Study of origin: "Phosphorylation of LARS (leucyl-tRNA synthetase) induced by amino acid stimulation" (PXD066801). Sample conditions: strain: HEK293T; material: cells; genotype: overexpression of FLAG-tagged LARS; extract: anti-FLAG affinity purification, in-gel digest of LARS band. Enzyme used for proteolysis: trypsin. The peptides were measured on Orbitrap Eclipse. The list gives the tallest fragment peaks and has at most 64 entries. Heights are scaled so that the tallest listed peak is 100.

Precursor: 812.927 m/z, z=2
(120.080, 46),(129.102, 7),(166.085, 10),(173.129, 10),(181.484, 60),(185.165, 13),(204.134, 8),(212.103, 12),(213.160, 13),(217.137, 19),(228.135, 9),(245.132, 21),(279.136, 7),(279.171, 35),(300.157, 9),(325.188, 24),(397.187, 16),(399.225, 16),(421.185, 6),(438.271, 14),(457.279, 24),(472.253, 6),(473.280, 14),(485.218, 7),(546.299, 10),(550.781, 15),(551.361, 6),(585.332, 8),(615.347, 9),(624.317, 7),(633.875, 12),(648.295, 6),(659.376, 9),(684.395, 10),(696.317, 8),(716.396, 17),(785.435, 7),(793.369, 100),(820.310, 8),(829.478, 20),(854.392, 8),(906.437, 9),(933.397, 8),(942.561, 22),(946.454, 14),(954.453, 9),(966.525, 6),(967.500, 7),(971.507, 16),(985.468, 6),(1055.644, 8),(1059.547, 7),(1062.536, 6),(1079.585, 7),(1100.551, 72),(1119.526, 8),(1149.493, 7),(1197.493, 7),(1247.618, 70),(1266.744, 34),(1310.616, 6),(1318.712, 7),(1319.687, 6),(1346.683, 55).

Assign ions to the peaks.
b10 1100.551; b11 1247.618; b12 1346.683; immonium F 120.080; y2 279.171; b9 971.507; b10^2 550.781; b6 684.395; y1 166.085; b5 585.332; b7 785.435; b11^2 624.317

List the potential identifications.
KVLEDVTGEEFVLF
Reliability: almost certain
Lower-ranked matches: none

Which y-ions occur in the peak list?
y1 and y2.

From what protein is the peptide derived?
Apoptosis inhibitor 5 (API5, Q9BZZ5), residues 181 to 194.

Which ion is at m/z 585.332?
The peak at m/z 585.332 is assigned to b5, which represents the first 5 residues (KVLED), charge 1+.

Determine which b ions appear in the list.
b5, b6, b7, b9, b10, b11 and b12.